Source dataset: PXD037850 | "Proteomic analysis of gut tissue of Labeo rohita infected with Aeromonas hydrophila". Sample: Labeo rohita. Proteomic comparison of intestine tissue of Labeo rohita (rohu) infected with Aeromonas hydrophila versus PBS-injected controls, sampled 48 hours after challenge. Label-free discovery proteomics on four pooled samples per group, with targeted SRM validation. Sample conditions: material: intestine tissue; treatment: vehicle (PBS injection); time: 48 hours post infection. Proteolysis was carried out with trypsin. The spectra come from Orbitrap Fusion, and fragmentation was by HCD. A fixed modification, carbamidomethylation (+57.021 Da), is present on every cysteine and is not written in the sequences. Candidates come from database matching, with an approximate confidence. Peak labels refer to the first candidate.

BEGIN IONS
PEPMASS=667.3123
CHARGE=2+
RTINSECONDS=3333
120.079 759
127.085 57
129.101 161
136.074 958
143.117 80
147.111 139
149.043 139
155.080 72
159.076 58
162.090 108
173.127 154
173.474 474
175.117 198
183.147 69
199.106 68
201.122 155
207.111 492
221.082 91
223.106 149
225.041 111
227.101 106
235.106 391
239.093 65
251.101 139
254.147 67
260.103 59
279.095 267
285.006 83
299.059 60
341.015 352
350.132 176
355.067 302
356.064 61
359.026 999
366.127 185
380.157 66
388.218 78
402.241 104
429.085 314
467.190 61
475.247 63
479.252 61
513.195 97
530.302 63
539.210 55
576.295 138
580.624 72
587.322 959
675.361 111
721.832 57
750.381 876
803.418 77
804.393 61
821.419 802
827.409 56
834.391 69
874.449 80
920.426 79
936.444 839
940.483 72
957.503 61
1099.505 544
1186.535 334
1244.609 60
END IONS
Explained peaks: y1 +R at 175.117 | y3 +NI at 402.241 | y4 +Q at 530.302 | y5 +G at 587.322 | y6 +Y at 750.381 | y7 +A at 821.419 | y8 +D at 936.444 | y9 +Y at 1099.505 | y10 +S at 1186.535 | b2 +FS at 235.106 | b4 +YD at 513.195 | y7-17 at 804.393 | b3-18 at 380.157 | a2 at 207.111 | int. SY-28 at 223.106 | int. SY at 251.101 | int. YD at 279.095 | int. YDA at 350.132 | int. SYD at 366.127 | imm(F) at 120.079 | imm(Y) at 136.074
Peptide: FSYDAYGQNIR
Confidence in the match: 0.99
Elemental formula: C60H84N16O19
Intensity explained: 60%
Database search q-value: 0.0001
Precursor neutral mass: 1332.610 Da
Order taken from the database: N9-I10